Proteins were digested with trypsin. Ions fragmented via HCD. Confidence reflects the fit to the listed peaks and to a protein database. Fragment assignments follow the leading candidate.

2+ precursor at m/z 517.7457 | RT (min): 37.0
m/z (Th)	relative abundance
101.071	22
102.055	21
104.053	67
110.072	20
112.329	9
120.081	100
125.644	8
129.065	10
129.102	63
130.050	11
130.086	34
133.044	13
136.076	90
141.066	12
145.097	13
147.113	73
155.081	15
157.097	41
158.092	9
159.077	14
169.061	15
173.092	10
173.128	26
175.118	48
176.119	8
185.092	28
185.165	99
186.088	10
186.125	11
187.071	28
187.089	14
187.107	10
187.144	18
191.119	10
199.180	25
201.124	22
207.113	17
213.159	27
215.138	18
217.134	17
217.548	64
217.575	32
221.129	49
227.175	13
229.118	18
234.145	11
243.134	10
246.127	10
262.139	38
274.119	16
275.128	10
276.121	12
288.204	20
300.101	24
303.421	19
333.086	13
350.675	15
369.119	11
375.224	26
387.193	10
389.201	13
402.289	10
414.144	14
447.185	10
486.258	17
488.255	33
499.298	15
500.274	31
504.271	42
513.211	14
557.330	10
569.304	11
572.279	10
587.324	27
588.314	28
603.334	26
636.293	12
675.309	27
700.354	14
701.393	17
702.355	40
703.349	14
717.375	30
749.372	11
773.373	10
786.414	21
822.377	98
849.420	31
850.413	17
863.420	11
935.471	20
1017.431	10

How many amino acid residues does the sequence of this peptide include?
Residue count: 9.

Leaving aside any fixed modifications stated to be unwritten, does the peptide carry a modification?
No reportable modification.

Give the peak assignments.
  147.11 y1
  262.14 y2
  375.22 y3
  504.27 y4
  603.33 y5
  717.38 y6
  187.07 b2
  129.10 y1-H2O
  130.09 y1-NH3
  486.26 y4-H2O
  700.35 y6-NH3
  350.68 y6-NH3²⁺
  169.06 b2-H2O
  300.10 b3-H2O
  414.14 b4-H2O
  513.21 b5-H2O
  102.06 a1
  159.08 a2
  104.05 Imm-M

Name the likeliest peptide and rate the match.
EGMNVELDK
Certainty: 99%
Other possibilities: none

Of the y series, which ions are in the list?
y1, y2, y3, y4, y5 and y6.

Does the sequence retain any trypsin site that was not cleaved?
No.